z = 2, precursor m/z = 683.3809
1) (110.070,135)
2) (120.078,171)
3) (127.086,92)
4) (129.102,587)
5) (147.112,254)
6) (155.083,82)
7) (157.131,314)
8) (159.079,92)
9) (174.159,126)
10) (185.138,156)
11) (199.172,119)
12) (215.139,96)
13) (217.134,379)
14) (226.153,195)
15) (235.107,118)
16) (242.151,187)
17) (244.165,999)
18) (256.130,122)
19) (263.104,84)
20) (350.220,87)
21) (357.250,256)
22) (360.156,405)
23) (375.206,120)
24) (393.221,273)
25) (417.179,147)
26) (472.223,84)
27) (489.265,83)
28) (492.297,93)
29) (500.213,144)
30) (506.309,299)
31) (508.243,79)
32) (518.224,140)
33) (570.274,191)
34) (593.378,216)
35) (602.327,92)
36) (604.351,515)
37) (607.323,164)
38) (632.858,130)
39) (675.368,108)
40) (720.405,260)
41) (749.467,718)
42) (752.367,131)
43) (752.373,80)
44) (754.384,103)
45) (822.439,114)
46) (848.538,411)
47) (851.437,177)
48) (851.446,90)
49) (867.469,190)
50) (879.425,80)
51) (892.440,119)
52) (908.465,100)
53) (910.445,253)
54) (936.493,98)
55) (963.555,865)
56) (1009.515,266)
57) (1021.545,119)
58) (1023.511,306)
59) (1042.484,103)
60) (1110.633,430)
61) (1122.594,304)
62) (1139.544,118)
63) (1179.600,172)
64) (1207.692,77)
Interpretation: TGPFDVGVHVLPK
Assignment confidence: 99%
Chemical formula: C64H100N16O17
Calculated monoisotopic mass: 1364.7452 Da
Precursor mass error: +1.5 ppm
Matched intensity: 62%
Neutral mass: 1364.747 Da
Assigned peaks: [(110.070, "imm(H)"), (120.078, "imm(F)"), (127.086, "int. GP-CO"), (129.102, "y1-H2O+"), (147.112, "y1+"), (155.083, "int. GP"), (159.079, "b2+"), (226.153, "y2-H2O+"), (235.107, "int. FD-CO"), (244.165, "y2+"), (256.130, "b3+"), (263.104, "int. FD"), (350.220, "int. HVL"), (357.250, "y3+"), (360.156, "int. PFD"), (417.179, "int. GPFD"), (500.213, "b5-H2O+"), (518.224, "b5+"), (593.378, "y5+"), (604.351, "y11++"), (632.858, "y12++"), (749.467, "y7+"), (848.538, "y8+"), (892.440, "b9-H2O+"), (910.445, "b9+"), (963.555, "y9+"), (1009.515, "b10+"), (1110.633, "y10+"), (1122.594, "b11+"), (1207.692, "y11+")]

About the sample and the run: Proteins were proteolysed with trypsin.